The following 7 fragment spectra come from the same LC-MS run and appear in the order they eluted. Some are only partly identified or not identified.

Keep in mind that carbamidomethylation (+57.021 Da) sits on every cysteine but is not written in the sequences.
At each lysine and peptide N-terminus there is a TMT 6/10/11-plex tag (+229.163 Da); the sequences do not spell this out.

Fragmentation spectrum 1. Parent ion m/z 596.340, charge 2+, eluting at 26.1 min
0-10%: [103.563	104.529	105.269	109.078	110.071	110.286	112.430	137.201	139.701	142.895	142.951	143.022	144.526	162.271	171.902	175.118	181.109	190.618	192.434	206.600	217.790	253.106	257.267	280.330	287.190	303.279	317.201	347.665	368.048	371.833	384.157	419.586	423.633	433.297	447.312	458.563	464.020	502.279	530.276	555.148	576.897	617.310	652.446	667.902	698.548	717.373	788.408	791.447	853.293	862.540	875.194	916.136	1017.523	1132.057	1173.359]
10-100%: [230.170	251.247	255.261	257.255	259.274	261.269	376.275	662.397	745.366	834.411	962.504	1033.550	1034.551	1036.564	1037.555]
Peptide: GNESQAK (fair)
Interpreted peaks:
ion	m/z
whole tag	230.170
b1	287.190
y1	376.275
y2	447.312
a3	502.279
b3	530.276
b4	617.310
y4	662.397
a5	717.373
b5	745.366
y5	791.447

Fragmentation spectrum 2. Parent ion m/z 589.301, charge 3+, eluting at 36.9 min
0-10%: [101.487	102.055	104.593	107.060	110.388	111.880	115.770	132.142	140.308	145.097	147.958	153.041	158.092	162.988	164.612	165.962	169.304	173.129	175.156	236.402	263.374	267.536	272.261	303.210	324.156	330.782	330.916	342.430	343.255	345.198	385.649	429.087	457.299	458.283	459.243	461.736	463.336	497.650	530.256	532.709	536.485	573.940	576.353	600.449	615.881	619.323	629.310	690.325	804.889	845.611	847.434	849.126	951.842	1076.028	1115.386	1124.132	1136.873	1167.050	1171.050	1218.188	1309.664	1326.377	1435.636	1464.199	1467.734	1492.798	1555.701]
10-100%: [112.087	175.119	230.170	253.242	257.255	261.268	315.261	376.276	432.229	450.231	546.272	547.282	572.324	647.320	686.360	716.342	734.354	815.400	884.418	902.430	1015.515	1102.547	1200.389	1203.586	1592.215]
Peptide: DSNTSLSERPSTSR (firm)
Calculated monoisotopic mass: 1764.8805 Da; Matched intensity: 39%
Interpreted peaks:
ion	m/z
imm. E	102.055
imm. R-17	112.087
y1-17	158.092
y1	175.119
whole tag	230.170
b1	345.198
b2	432.229
y4	450.231
y5-17	530.256
b3	546.272
y5	547.282
a4	619.323
b4-18	629.310
b4	647.320
y6-17	686.360
b5-18	716.342
b5	734.354
y7-17	815.400
b6	847.434
y8-17	902.430
y9-17	1015.515
y10-17	1102.547
y11-17	1203.586

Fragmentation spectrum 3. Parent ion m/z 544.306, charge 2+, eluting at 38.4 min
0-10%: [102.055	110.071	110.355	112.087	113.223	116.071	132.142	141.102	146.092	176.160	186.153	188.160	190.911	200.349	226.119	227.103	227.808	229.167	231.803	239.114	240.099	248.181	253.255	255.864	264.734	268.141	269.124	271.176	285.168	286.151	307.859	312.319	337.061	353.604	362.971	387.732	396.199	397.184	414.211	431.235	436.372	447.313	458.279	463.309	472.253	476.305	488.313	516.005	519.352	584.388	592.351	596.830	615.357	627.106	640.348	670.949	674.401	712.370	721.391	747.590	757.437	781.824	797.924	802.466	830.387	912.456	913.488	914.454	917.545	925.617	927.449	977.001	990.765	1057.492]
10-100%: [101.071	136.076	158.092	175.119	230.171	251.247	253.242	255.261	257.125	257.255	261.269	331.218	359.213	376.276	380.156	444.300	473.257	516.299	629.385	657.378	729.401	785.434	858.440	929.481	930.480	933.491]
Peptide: ENALQQR (speculative)
Interpreted peaks:
ion	m/z
imm. Q	101.071
imm. E	102.055
imm. R-17	112.087
y1-17	158.092
y1	175.119
whole tag	230.171
y2-18	285.168
y2-17	286.151
a1	331.218
b1	359.213
y3-17	414.211
y3	431.235
b2	473.257
a3	516.299
y5	615.357
a4	629.385
b4-17	640.348
b4	657.378
y6-17	712.370
y6	729.401
a5	757.437
b5	785.434
b6	913.488

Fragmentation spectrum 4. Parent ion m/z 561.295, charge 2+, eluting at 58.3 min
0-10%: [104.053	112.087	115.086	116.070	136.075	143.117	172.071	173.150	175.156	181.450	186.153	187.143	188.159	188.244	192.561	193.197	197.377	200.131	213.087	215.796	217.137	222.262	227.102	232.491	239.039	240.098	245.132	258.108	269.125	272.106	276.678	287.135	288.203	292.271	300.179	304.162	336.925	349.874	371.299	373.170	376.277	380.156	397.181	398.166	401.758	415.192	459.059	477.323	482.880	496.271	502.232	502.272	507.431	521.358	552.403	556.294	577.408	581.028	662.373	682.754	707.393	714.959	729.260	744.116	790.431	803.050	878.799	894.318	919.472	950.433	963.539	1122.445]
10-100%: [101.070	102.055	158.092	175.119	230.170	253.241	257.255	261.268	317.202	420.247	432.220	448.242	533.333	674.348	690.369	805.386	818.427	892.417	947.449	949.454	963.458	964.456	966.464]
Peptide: SMLEQER (speculative)
Interpreted peaks:
ion	m/z
imm. Q	101.070
imm. E	102.055
imm. M	104.053
imm. R-17	112.087
y1-17	158.092
y1	175.119
whole tag	230.170
y2-17	287.135
y2	304.162
b1	317.202
y3-17	415.192
a2	420.247
y3	432.220
b2	448.242
internal MLEQ	502.232
a3	533.333
a4	662.373
y5	674.348
b4	690.369
a5	790.431
y6	805.386
b5	818.427

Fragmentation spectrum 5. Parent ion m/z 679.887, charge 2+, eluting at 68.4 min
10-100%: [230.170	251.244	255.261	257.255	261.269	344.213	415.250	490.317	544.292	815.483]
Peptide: NAEPLDNK (fair)
Interpreted peaks:
ion	m/z
whole tag	230.170
b1	344.213
b2	415.250
y2	490.317
b3	544.292
y5	815.483

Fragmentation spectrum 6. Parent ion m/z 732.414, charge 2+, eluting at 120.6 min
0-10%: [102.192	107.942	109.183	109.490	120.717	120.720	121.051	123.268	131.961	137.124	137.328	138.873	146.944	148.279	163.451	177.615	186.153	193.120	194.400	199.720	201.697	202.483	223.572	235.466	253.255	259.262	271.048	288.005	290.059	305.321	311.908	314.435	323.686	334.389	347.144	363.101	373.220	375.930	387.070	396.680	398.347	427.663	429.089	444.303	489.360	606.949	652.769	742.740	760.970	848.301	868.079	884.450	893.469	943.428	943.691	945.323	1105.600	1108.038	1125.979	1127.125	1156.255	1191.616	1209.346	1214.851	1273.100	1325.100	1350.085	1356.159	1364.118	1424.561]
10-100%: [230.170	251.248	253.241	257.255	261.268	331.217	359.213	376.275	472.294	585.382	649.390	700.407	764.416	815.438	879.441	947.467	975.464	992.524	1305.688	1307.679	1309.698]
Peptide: EILDDCIK (firm)
Calculated monoisotopic mass: 1462.8107 Da; Matched intensity: 29%
Interpreted peaks:
ion	m/z
whole tag	230.170
a1	331.217
b1	359.213
y1	376.275
a2	444.303
b2	472.294
y2	489.360
b3	585.382
y3	649.390
b4	700.407
y4	764.416
b5	815.438
y5	879.441
a6	947.467
b6	975.464
y6	992.524
y7	1105.600

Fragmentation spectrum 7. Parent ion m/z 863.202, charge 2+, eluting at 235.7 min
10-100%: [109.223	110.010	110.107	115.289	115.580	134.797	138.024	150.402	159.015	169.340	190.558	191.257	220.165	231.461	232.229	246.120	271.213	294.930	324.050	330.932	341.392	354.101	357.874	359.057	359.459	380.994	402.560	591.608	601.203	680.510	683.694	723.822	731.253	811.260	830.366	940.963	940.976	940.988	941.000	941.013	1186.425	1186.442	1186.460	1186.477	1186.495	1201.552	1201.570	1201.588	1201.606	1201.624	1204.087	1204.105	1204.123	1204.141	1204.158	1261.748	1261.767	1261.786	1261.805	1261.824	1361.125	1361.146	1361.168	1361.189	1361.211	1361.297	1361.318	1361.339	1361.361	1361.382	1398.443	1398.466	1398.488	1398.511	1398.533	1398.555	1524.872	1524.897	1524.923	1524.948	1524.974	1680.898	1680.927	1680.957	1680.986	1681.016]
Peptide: unidentified

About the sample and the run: Taxonomy: Mytilus galloprovincialis. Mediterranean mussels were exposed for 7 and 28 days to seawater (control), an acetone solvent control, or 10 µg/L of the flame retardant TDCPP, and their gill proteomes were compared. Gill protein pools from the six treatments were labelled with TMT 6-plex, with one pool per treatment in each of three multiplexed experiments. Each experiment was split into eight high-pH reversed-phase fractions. Sample conditions: run type: fraction series; material: gills; mixed conditions: control, solvent control (acetone) and TDCPP 10 µg/L at 7 and 28 days; extract: high pH reversed-phase peptide fraction; fraction: fraction 2. The proteins were cleaved with trypsin. Data were collected on LTQ Orbitrap Elite.